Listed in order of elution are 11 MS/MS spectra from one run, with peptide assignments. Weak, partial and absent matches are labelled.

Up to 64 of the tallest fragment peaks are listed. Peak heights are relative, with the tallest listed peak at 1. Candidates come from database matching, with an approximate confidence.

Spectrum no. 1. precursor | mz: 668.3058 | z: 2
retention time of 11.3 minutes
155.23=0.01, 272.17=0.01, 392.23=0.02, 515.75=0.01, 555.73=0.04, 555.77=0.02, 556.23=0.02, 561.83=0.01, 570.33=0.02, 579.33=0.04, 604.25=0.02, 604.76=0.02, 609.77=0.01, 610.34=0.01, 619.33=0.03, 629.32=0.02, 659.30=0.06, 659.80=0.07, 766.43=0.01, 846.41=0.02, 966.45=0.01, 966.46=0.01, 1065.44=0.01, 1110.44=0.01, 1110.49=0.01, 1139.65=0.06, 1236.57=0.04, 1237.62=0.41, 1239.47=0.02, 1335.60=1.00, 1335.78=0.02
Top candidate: KPPS(+79.97)PRPGS(+79.97)PR, 90%
Protein's organism: Homo sapiens
Labelled peaks:
155.23=0.01 <n/a>, 272.17=0.01 <y2>, 392.23=0.02 <b4-H3PO4>, 515.75=0.01 <n/a>, 555.73=0.04 <y9(2+)>, 555.77=0.02 <n/a>, 556.23=0.02 <n/a>, 561.83=0.01 <n/a>, 570.33=0.02 <n/a>, 579.33=0.04 <n/a>, 604.25=0.02 <n/a>, 604.76=0.02 <n/a>, 609.77=0.01 <n/a>, 610.34=0.01 <n/a>, 619.33=0.03 <n/a>, 629.32=0.02 <n/a>, 659.30=0.06 <parent-H2O(2+)>, 659.80=0.07 <parent-NH3(2+)>, 766.43=0.01 <n/a>, 846.41=0.02 <y7>, 966.45=0.01 <n/a>, 966.46=0.01 <b9-H3PO4>, 1065.44=0.01 <n/a>, 1110.44=0.01 <n/a>, 1110.49=0.01 <n/a>, 1139.65=0.06 <n/a>, 1236.57=0.04 <n/a>, 1237.62=0.41 <n/a>, 1239.47=0.02 <n/a>, 1335.60=1.00 <parent>, 1335.78=0.02 <n/a>

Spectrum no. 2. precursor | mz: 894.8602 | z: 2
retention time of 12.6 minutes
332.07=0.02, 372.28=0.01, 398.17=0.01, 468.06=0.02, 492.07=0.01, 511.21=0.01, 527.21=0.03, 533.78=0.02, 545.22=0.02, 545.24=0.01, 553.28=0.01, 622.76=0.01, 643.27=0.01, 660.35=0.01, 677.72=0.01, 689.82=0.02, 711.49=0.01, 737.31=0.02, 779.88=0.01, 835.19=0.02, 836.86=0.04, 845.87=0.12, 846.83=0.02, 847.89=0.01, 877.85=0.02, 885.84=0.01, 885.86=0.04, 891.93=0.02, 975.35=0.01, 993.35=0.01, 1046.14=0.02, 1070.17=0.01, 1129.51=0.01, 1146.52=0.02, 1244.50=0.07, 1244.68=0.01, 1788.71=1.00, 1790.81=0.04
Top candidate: AEDGATPS(+79.97)PSNET(+79.97)PKK, 75%; AEDGATPSPS(+79.97)NET(+79.97)PKK, 10%
Protein's organism: Homo sapiens
Labelled peaks for the first candidate:
332.07=0.02 <n/a>, 372.28=0.01 <n/a>, 398.17=0.01 <n/a>, 468.06=0.02 <n/a>, 492.07=0.01 <n/a>, 511.21=0.01 <n/a>, 527.21=0.03 <b6-H2O>, 533.78=0.02 <n/a>, 545.22=0.02 <b6>, 545.24=0.01 <n/a>, 553.28=0.01 <y4>, 622.76=0.01 <y10(2+)>, 643.27=0.01 <n/a>, 660.35=0.01 <n/a>, 677.72=0.01 <n/a>, 689.82=0.02 <n/a>, 711.49=0.01 <n/a>, 737.31=0.02 <y13(2+)>, 779.88=0.01 <n/a>, 835.19=0.02 <n/a>, 836.86=0.04 <n/a>, 845.87=0.12 <parent-H3PO4(2+)>, 846.83=0.02 <n/a>, 847.89=0.01 <n/a>, 877.85=0.02 <n/a>, 885.84=0.01 <n/a>, 885.86=0.04 <parent-H2O(2+)>, 891.93=0.02 <n/a>, 975.35=0.01 <b10-H2O>, 993.35=0.01 <b10>, 1046.14=0.02 <n/a>, 1070.17=0.01 <n/a>, 1129.51=0.01 <n/a>, 1146.52=0.02 <y10-H3PO4>, 1244.50=0.07 <y10>, 1244.68=0.01 <n/a>, 1788.71=1.00 <parent>, 1790.81=0.04 <n/a>

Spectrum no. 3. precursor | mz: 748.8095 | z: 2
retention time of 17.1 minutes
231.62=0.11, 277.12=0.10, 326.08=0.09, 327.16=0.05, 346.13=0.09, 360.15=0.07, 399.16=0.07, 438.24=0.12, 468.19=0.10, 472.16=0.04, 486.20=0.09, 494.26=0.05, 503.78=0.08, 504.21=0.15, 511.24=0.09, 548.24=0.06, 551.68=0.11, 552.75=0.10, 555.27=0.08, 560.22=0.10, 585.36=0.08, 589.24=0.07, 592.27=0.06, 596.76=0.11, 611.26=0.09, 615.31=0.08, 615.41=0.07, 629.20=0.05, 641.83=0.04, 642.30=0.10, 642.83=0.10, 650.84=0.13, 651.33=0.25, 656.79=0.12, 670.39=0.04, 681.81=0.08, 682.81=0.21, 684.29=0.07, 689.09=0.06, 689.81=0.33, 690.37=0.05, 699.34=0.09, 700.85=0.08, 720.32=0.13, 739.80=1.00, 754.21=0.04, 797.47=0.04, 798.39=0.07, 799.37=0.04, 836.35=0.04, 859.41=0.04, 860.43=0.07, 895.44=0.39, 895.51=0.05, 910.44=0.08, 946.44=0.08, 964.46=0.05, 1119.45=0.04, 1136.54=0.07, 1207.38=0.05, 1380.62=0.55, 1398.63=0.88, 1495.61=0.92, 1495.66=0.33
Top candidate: EFTGS(+79.97)PPSS(+79.97)ATKK, 35%; EFTGS(+79.97)PPSSAT(+79.97)KK, 30%; EFTGS(+79.97)PPS(+79.97)SATKK, 25%
Protein's organism: Homo sapiens
Labelled peaks for the first candidate:
231.62=0.11 <n/a>, 277.12=0.10 <b2>, 326.08=0.09 <int(TGS(+79.97))>, 327.16=0.05 <n/a>, 346.13=0.09 <n/a>, 360.15=0.07 <b3-H2O>, 399.16=0.07 <n/a>, 438.24=0.12 <n/a>, 468.19=0.10 <int(S(+79.97)ATK)>, 472.16=0.04 <n/a>, 486.20=0.09 <n/a>, 494.26=0.05 <n/a>, 503.78=0.08 <n/a>, 504.21=0.15 <b5-H3PO4>, 511.24=0.09 <y10-H3PO4(2+)>, 548.24=0.06 <n/a>, 551.68=0.11 <n/a>, 552.75=0.10 <n/a>, 555.27=0.08 <n/a>, 560.22=0.10 <y10(2+)>, 585.36=0.08 <n/a>, 589.24=0.07 <n/a>, 592.27=0.06 <n/a>, 596.76=0.11 <n/a>, 611.26=0.09 <n/a>, 615.31=0.08 <n/a>, 615.41=0.07 <n/a>, 629.20=0.05 <n/a>, 641.83=0.04 <n/a>, 642.30=0.10 <n/a>, 642.83=0.10 <n/a>, 650.84=0.13 <n/a>, 651.33=0.25 <n/a>, 656.79=0.12 <n/a>, 670.39=0.04 <n/a>, 681.81=0.08 <n/a>, 682.81=0.21 <n/a>, 684.29=0.07 <y12(2+)>, 689.09=0.06 <n/a>, 689.81=0.33 <n/a>, 690.37=0.05 <n/a>, 699.34=0.09 <n/a>, 700.85=0.08 <n/a>, 720.32=0.13 <n/a>, 739.80=1.00 <parent-H2O(2+)>, 754.21=0.04 <n/a>, 797.47=0.04 <y8-H3PO4>, 798.39=0.07 <n/a>, 799.37=0.04 <n/a>, 836.35=0.04 <n/a>, 859.41=0.04 <n/a>, 860.43=0.07 <n/a>, 895.44=0.39 <y8>, 895.51=0.05 <n/a>, 910.44=0.08 <n/a>, 946.44=0.08 <n/a>, 964.46=0.05 <y9-H3PO4>, 1119.45=0.04 <y10>, 1136.54=0.07 <n/a>, 1207.38=0.05 <n/a>, 1380.62=0.55 <n/a>, 1398.63=0.88 <n/a>, 1495.61=0.92 <n/a>, 1495.66=0.33 <n/a>

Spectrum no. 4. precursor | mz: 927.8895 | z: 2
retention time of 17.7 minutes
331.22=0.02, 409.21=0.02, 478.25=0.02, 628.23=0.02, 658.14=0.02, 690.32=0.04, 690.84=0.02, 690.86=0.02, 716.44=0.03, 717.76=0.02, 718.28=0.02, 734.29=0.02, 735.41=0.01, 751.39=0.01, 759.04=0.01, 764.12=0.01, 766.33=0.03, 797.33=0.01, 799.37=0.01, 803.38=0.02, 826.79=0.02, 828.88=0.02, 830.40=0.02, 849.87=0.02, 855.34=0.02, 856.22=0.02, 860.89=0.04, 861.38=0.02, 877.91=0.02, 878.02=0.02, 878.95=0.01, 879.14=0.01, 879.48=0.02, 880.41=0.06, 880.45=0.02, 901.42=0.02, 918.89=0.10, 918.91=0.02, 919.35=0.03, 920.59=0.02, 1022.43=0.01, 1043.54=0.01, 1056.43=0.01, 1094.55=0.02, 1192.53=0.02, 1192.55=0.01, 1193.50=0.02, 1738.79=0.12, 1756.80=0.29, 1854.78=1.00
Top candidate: EESESTAVGQAHS(+79.97)DISK, 35%; EESESTAVGQAHSDIS(+79.97)K, 25%
Labelled peaks for the first candidate:
331.22=0.02 <n/a>, 409.21=0.02 <n/a>, 478.25=0.02 <n/a>, 628.23=0.02 <n/a>, 658.14=0.02 <n/a>, 690.32=0.04 <n/a>, 690.84=0.02 <n/a>, 690.86=0.02 <n/a>, 716.44=0.03 <n/a>, 717.76=0.02 <n/a>, 718.28=0.02 <n/a>, 734.29=0.02 <b7>, 735.41=0.01 <n/a>, 751.39=0.01 <n/a>, 759.04=0.01 <n/a>, 764.12=0.01 <n/a>, 766.33=0.03 <n/a>, 797.33=0.01 <n/a>, 799.37=0.01 <n/a>, 803.38=0.02 <n/a>, 826.79=0.02 <n/a>, 828.88=0.02 <n/a>, 830.40=0.02 <n/a>, 849.87=0.02 <n/a>, 855.34=0.02 <n/a>, 856.22=0.02 <n/a>, 860.89=0.04 <n/a>, 861.38=0.02 <n/a>, 877.91=0.02 <n/a>, 878.02=0.02 <n/a>, 878.95=0.01 <n/a>, 879.14=0.01 <n/a>, 879.48=0.02 <n/a>, 880.41=0.06 <n/a>, 880.45=0.02 <n/a>, 901.42=0.02 <n/a>, 918.89=0.10 <parent-H2O(2+)>, 918.91=0.02 <n/a>, 919.35=0.03 <n/a>, 920.59=0.02 <n/a>, 1022.43=0.01 <y9>, 1043.54=0.01 <n/a>, 1056.43=0.01 <n/a>, 1094.55=0.02 <y11-H3PO4>, 1192.53=0.02 <y11>, 1192.55=0.01 <n/a>, 1193.50=0.02 <n/a>, 1738.79=0.12 <n/a>, 1756.80=0.29 <n/a>, 1854.78=1.00 <parent>

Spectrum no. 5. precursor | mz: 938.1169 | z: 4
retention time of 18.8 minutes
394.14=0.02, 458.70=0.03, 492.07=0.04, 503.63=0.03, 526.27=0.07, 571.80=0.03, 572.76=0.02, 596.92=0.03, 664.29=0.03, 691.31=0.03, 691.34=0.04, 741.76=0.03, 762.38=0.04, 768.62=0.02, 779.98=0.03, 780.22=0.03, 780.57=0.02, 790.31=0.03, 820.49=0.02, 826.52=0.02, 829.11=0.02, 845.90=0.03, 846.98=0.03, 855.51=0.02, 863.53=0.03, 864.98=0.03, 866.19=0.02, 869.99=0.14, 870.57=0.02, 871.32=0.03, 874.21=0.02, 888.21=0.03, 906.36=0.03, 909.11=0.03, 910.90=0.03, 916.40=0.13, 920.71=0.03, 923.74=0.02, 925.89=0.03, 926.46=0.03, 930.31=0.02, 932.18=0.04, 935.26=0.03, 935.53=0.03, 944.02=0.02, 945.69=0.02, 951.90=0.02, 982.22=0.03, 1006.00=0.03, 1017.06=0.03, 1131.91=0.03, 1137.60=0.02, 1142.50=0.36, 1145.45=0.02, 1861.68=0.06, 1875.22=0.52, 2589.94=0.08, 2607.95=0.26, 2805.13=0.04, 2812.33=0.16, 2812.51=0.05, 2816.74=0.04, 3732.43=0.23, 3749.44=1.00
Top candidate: unassigned

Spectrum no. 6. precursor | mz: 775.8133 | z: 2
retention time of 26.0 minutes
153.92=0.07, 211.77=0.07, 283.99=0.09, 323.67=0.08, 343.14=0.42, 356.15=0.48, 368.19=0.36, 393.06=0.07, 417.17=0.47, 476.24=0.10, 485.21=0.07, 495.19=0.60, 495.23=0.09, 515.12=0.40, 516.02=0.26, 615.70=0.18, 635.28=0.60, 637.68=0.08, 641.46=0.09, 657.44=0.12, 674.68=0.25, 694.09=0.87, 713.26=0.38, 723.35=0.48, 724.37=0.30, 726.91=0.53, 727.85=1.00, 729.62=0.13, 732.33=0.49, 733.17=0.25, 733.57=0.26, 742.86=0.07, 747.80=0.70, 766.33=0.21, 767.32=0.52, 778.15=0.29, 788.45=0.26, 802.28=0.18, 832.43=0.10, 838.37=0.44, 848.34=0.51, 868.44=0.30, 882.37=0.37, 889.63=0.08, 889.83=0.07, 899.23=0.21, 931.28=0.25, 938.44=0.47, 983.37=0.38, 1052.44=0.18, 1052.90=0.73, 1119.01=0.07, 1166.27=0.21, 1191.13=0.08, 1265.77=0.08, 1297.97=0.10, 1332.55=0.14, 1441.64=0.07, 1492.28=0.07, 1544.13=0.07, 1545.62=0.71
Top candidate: MSS(+79.97)EVVDSNPYSR, 80%; MS(+79.97)SEVVDSNPYSR, 10%
Protein's organism: Homo sapiens
Labelled peaks for the first candidate:
153.92=0.07 <n/a>, 211.77=0.07 <n/a>, 283.99=0.09 <n/a>, 323.67=0.08 <n/a>, 343.14=0.42 <n/a>, 356.15=0.48 <n/a>, 368.19=0.36 <n/a>, 393.06=0.07 <n/a>, 417.17=0.47 <n/a>, 476.24=0.10 <n/a>, 485.21=0.07 <n/a>, 495.19=0.60 <n/a>, 495.23=0.09 <n/a>, 515.12=0.40 <b4>, 516.02=0.26 <n/a>, 615.70=0.18 <n/a>, 635.28=0.60 <n/a>, 637.68=0.08 <n/a>, 641.46=0.09 <n/a>, 657.44=0.12 <n/a>, 674.68=0.25 <n/a>, 694.09=0.87 <n/a>, 713.26=0.38 <b6>, 723.35=0.48 <y6>, 724.37=0.30 <n/a>, 726.91=0.53 <n/a>, 727.85=1.00 <n/a>, 729.62=0.13 <n/a>, 732.33=0.49 <n/a>, 733.17=0.25 <n/a>, 733.57=0.26 <n/a>, 742.86=0.07 <n/a>, 747.80=0.70 <n/a>, 766.33=0.21 <n/a>, 767.32=0.52 <n/a>, 778.15=0.29 <n/a>, 788.45=0.26 <n/a>, 802.28=0.18 <n/a>, 832.43=0.10 <n/a>, 838.37=0.44 <y7>, 848.34=0.51 <n/a>, 868.44=0.30 <n/a>, 882.37=0.37 <n/a>, 889.63=0.08 <n/a>, 889.83=0.07 <n/a>, 899.23=0.21 <n/a>, 931.28=0.25 <n/a>, 938.44=0.47 <n/a>, 983.37=0.38 <n/a>, 1052.44=0.18 <n/a>, 1052.90=0.73 <n/a>, 1119.01=0.07 <n/a>, 1166.27=0.21 <n/a>, 1191.13=0.08 <n/a>, 1265.77=0.08 <n/a>, 1297.97=0.10 <n/a>, 1332.55=0.14 <y11>, 1441.64=0.07 <n/a>, 1492.28=0.07 <n/a>, 1544.13=0.07 <n/a>, 1545.62=0.71 <n/a>

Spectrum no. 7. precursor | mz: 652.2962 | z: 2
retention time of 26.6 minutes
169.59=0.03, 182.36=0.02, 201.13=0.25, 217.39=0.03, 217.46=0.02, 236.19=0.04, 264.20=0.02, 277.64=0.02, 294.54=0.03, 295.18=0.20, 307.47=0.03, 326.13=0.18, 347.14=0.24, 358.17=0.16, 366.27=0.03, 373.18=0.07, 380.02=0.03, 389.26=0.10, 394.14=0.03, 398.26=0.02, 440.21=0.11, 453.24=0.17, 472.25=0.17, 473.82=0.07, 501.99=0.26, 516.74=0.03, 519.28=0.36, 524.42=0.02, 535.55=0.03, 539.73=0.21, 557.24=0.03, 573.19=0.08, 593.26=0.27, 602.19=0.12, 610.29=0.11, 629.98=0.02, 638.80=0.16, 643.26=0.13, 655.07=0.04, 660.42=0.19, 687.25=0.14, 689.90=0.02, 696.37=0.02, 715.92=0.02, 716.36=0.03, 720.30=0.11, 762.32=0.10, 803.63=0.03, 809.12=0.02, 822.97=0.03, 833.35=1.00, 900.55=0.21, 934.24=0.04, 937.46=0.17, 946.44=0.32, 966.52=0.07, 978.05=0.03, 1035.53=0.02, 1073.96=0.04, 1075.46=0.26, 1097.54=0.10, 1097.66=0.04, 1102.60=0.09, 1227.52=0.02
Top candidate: EVEIAY(+79.97)SDVAK, 99%
Protein's organism: Homo sapiens
Labelled peaks:
169.59=0.03 <n/a>, 182.36=0.02 <n/a>, 201.13=0.25 <a2>, 217.39=0.03 <n/a>, 217.46=0.02 <n/a>, 236.19=0.04 <n/a>, 264.20=0.02 <n/a>, 277.64=0.02 <n/a>, 294.54=0.03 <n/a>, 295.18=0.20 <n/a>, 307.47=0.03 <n/a>, 326.13=0.18 <n/a>, 347.14=0.24 <n/a>, 358.17=0.16 <b3>, 366.27=0.03 <n/a>, 373.18=0.07 <n/a>, 380.02=0.03 <n/a>, 389.26=0.10 <n/a>, 394.14=0.03 <n/a>, 398.26=0.02 <n/a>, 440.21=0.11 <n/a>, 453.24=0.17 <b4-H2O>, 472.25=0.17 <n/a>, 473.82=0.07 <n/a>, 501.99=0.26 <n/a>, 516.74=0.03 <n/a>, 519.28=0.36 <y5>, 524.42=0.02 <n/a>, 535.55=0.03 <n/a>, 539.73=0.21 <n/a>, 557.24=0.03 <n/a>, 573.19=0.08 <n/a>, 593.26=0.27 <n/a>, 602.19=0.12 <n/a>, 610.29=0.11 <n/a>, 629.98=0.02 <n/a>, 638.80=0.16 <n/a>, 643.26=0.13 <n/a>, 655.07=0.04 <n/a>, 660.42=0.19 <n/a>, 687.25=0.14 <n/a>, 689.90=0.02 <n/a>, 696.37=0.02 <n/a>, 715.92=0.02 <n/a>, 716.36=0.03 <n/a>, 720.30=0.11 <n/a>, 762.32=0.10 <y6>, 803.63=0.03 <n/a>, 809.12=0.02 <n/a>, 822.97=0.03 <n/a>, 833.35=1.00 <y7>, 900.55=0.21 <n/a>, 934.24=0.04 <n/a>, 937.46=0.17 <n/a>, 946.44=0.32 <y8>, 966.52=0.07 <n/a>, 978.05=0.03 <n/a>, 1035.53=0.02 <n/a>, 1073.96=0.04 <n/a>, 1075.46=0.26 <y9>, 1097.54=0.10 <n/a>, 1097.66=0.04 <n/a>, 1102.60=0.09 <n/a>, 1227.52=0.02 <n/a>

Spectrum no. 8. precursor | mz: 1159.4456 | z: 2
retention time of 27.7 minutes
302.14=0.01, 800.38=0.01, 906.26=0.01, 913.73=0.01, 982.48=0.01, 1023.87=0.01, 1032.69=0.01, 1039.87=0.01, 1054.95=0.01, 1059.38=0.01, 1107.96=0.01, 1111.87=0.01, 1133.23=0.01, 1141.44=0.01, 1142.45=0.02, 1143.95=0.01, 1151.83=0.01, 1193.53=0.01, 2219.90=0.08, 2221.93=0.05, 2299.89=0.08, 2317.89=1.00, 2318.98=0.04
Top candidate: KPAESETGLS(+79.97)LEDSDC(+57.02)Y(+79.97)EK, 25%; KPAESETGLS(+79.97)LEDS(+79.97)DC(+57.02)YEK, 20%; KPAESETGLSLEDS(+79.97)DC(+57.02)Y(+79.97)EK, 10%
Labelled peaks for the first candidate:
302.14=0.01 <n/a>, 800.38=0.01 <b8>, 906.26=0.01 <n/a>, 913.73=0.01 <n/a>, 982.48=0.01 <b10-H3PO4>, 1023.87=0.01 <n/a>, 1032.69=0.01 <n/a>, 1039.87=0.01 <n/a>, 1054.95=0.01 <n/a>, 1059.38=0.01 <n/a>, 1107.96=0.01 <n/a>, 1111.87=0.01 <n/a>, 1133.23=0.01 <n/a>, 1141.44=0.01 <n/a>, 1142.45=0.02 <n/a>, 1143.95=0.01 <n/a>, 1151.83=0.01 <n/a>, 1193.53=0.01 <b11>, 2219.90=0.08 <n/a>, 2221.93=0.05 <n/a>, 2299.89=0.08 <n/a>, 2317.89=1.00 <parent>, 2318.98=0.04 <n/a>

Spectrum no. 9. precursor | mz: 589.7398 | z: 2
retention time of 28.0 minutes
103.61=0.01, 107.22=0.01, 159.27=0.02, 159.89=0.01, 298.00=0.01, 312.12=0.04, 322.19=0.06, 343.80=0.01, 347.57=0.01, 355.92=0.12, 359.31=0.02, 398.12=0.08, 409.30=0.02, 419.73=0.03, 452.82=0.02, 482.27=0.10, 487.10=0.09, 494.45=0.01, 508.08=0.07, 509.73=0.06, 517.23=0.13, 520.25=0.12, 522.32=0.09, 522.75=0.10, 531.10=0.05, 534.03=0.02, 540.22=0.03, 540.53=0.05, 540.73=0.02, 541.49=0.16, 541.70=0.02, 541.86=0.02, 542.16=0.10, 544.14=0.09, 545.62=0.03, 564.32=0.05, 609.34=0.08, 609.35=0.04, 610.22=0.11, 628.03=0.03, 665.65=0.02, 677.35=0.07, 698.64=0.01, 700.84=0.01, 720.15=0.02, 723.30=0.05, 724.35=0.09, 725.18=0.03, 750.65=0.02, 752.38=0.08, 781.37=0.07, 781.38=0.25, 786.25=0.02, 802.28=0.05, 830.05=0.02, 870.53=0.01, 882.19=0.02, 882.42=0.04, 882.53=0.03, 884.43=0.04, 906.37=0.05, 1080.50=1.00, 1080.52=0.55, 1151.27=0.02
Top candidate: S(+79.97)ETGDSSIFR, 90%
Protein's organism: Homo sapiens
Labelled peaks:
103.61=0.01 <n/a>, 107.22=0.01 <n/a>, 159.27=0.02 <n/a>, 159.89=0.01 <n/a>, 298.00=0.01 <n/a>, 312.12=0.04 <n/a>, 322.19=0.06 <y2>, 343.80=0.01 <n/a>, 347.57=0.01 <n/a>, 355.92=0.12 <n/a>, 359.31=0.02 <n/a>, 398.12=0.08 <n/a>, 409.30=0.02 <n/a>, 419.73=0.03 <n/a>, 452.82=0.02 <n/a>, 482.27=0.10 <n/a>, 487.10=0.09 <n/a>, 494.45=0.01 <n/a>, 508.08=0.07 <n/a>, 509.73=0.06 <n/a>, 517.23=0.13 <n/a>, 520.25=0.12 <n/a>, 522.32=0.09 <n/a>, 522.75=0.10 <n/a>, 531.10=0.05 <n/a>, 534.03=0.02 <n/a>, 540.22=0.03 <n/a>, 540.53=0.05 <n/a>, 540.73=0.02 <n/a>, 541.49=0.16 <n/a>, 541.70=0.02 <n/a>, 541.86=0.02 <n/a>, 542.16=0.10 <n/a>, 544.14=0.09 <n/a>, 545.62=0.03 <n/a>, 564.32=0.05 <n/a>, 609.34=0.08 <y5>, 609.35=0.04 <n/a>, 610.22=0.11 <n/a>, 628.03=0.03 <n/a>, 665.65=0.02 <n/a>, 677.35=0.07 <n/a>, 698.64=0.01 <n/a>, 700.84=0.01 <n/a>, 720.15=0.02 <n/a>, 723.30=0.05 <n/a>, 724.35=0.09 <y6>, 725.18=0.03 <n/a>, 750.65=0.02 <n/a>, 752.38=0.08 <n/a>, 781.37=0.07 <n/a>, 781.38=0.25 <y7>, 786.25=0.02 <n/a>, 802.28=0.05 <n/a>, 830.05=0.02 <n/a>, 870.53=0.01 <n/a>, 882.19=0.02 <n/a>, 882.42=0.04 <y8>, 882.53=0.03 <n/a>, 884.43=0.04 <n/a>, 906.37=0.05 <n/a>, 1080.50=1.00 <n/a>, 1080.52=0.55 <n/a>, 1151.27=0.02 <n/a>

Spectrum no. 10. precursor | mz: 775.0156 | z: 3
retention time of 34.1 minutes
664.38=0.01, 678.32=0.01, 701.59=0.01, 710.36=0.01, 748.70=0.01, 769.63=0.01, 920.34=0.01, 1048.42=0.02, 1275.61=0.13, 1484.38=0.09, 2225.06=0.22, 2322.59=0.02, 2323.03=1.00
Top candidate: RLS(+79.97)SAS(+79.97)TGKPPLSVEDDFEK, 15%; RLSS(+79.97)AS(+79.97)TGKPPLSVEDDFEK, 15%; RLS(+79.97)S(+79.97)ASTGKPPLSVEDDFEK, 15%; RLS(+79.97)SAST(+79.97)GKPPLSVEDDFEK, 5%
Labelled peaks for the first candidate:
664.38=0.01 <n/a>, 678.32=0.01 <b12(2+)>, 701.59=0.01 <n/a>, 710.36=0.01 <n/a>, 748.70=0.01 <n/a>, 769.63=0.01 <n/a>, 920.34=0.01 <b8>, 1048.42=0.02 <b9>, 1275.61=0.13 <y11>, 1484.38=0.09 <n/a>, 2225.06=0.22 <n/a>, 2322.59=0.02 <n/a>, 2323.03=1.00 <parent>

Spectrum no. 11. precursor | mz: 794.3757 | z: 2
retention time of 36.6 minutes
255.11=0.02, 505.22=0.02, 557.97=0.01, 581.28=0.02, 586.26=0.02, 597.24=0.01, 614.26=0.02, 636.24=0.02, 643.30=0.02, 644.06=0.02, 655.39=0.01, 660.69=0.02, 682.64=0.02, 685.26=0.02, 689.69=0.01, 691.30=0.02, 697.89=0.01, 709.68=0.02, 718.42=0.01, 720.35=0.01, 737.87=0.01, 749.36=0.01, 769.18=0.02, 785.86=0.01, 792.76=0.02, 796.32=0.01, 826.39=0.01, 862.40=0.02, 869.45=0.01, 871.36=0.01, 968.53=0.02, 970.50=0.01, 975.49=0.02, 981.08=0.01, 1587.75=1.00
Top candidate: KIY(+79.97)ELAVWDENK, 90%
Protein's organism: Homo sapiens
Labelled peaks:
255.11=0.02 <n/a>, 505.22=0.02 <y4>, 557.97=0.01 <n/a>, 581.28=0.02 <n/a>, 586.26=0.02 <n/a>, 597.24=0.01 <b4-NH3>, 614.26=0.02 <b4>, 636.24=0.02 <n/a>, 643.30=0.02 <n/a>, 644.06=0.02 <n/a>, 655.39=0.01 <n/a>, 660.69=0.02 <n/a>, 682.64=0.02 <n/a>, 685.26=0.02 <n/a>, 689.69=0.01 <n/a>, 691.30=0.02 <y5>, 697.89=0.01 <n/a>, 709.68=0.02 <n/a>, 718.42=0.01 <n/a>, 720.35=0.01 <n/a>, 737.87=0.01 <n/a>, 749.36=0.01 <n/a>, 769.18=0.02 <n/a>, 785.86=0.01 <parent-NH3(2+)>, 792.76=0.02 <n/a>, 796.32=0.01 <n/a>, 826.39=0.01 <n/a>, 862.40=0.02 <n/a>, 869.45=0.01 <n/a>, 871.36=0.01 <n/a>, 968.53=0.02 <n/a>, 970.50=0.01 <n/a>, 975.49=0.02 <n/a>, 981.08=0.01 <n/a>, 1587.75=1.00 <parent>

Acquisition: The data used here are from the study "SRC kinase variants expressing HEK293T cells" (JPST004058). Sample organism: Homo sapiens. Sample details: strain: HEK293T; material: cell lysate; extract: TiO2 phosphopeptide enrichment. Cleaved with trypsin.